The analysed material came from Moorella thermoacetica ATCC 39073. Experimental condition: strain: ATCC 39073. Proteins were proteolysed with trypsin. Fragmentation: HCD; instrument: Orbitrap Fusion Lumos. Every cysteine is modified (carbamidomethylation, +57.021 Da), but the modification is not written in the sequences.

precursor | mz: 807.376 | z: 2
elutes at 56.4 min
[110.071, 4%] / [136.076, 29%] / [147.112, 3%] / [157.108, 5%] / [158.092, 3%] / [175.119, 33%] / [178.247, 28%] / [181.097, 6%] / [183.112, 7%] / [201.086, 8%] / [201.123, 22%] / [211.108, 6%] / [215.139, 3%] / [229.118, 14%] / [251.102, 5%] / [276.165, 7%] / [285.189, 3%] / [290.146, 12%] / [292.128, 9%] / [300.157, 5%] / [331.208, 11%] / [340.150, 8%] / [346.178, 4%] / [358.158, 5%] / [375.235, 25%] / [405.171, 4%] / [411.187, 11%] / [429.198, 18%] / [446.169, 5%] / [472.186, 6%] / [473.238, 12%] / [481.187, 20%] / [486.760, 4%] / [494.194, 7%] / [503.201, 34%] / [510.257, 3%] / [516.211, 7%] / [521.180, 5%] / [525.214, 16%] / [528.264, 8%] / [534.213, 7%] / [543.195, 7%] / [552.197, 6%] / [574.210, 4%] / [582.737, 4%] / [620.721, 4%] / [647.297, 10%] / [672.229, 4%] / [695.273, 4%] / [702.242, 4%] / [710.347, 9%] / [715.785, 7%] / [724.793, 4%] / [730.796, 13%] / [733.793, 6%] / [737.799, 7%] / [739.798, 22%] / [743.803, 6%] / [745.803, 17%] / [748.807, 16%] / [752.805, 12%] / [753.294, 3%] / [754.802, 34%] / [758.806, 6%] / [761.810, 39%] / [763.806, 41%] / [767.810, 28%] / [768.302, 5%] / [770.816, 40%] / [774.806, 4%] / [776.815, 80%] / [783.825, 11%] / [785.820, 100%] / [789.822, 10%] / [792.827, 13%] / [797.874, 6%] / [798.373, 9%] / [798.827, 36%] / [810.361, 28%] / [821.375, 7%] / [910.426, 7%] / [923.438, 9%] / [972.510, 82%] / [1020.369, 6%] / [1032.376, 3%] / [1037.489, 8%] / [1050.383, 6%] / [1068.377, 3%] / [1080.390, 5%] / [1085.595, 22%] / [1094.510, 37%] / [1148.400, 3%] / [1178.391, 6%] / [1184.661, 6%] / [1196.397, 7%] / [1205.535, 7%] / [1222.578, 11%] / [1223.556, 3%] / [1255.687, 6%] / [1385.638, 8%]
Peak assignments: 175.119 y1 +R | 290.146 y2 +D | 405.171 y3 +D | 534.213 y4 +E | 647.297 y5 +I | 810.361 y6 +Y | 923.438 y7 +I | 1037.489 y8 +N | 1094.510 y9 +G | 1222.578 y10 +Q | 1385.638 y11 +Y | 229.118 b2 +EV | 157.108 y1-H2O | 158.092 y1-NH3 | 516.211 y4-H2O | 1205.535 y10-NH3 | 211.108 b2-H2O | 201.123 a2 | 798.373 precursor-H2O^2+ | 136.076 Imm-Y
Suggested sequence: EVYQGNIYIEDDR
Estimated confidence: 99%
Next best: -
Modified residues: none | Elemental formula: C70H104N18O26 | Monoisotopic mass: 1612.7369 Da | Bonds covered: 11 of 12 | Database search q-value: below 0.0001 | Precursor neutral mass: 1612.737 Da | Order taken from the database: E1-V2
Apparently also in the isolation window: EVEAVIPAENSVTVR (2+), giving 358.158 b3 | 375.235 y3 | 429.198 b4 | 528.264 b5 | 972.510 y9 | 1085.595 y10 | 1184.661 y11